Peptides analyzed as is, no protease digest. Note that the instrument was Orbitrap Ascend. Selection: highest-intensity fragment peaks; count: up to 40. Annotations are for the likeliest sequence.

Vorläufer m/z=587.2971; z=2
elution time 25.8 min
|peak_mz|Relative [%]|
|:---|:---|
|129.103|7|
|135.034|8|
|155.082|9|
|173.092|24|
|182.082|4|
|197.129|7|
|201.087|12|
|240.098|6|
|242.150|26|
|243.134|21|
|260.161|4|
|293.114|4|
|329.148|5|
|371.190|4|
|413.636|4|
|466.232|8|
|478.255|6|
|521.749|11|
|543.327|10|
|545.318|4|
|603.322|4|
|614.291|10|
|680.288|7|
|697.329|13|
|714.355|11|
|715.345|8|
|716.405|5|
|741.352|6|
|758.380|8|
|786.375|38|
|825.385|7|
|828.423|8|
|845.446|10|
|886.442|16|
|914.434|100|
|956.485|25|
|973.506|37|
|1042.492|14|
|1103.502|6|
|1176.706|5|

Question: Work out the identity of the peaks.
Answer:
260.161	y2 +QL
716.405	y6
845.446	y7 +E
973.506	y8 +Q
201.087	b2 +AE
329.148	b3 +Q
614.291	b5 +ER
715.345	b6 +T
786.375	b7 +A
914.434	b8 +Q
1042.492	b9 +Q
521.749	b9^2
242.150	y2-H2O
243.134	y2-NH3
371.190	y3-NH3
828.423	y7-NH3
956.485	y8-NH3
478.255	y8-H2O^2
697.329	b6-H2O
173.092	a2
758.380	a7
886.442	a8

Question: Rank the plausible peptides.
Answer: AEQERTAQQL
Assignment confidence: 0.99

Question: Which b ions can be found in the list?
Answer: b2, b3, b5, b6, b7, b8 and b9.

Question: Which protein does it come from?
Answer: Nuclear mitotic apparatus protein 1 (NUMA1, Q14980), residues 1417 to 1426.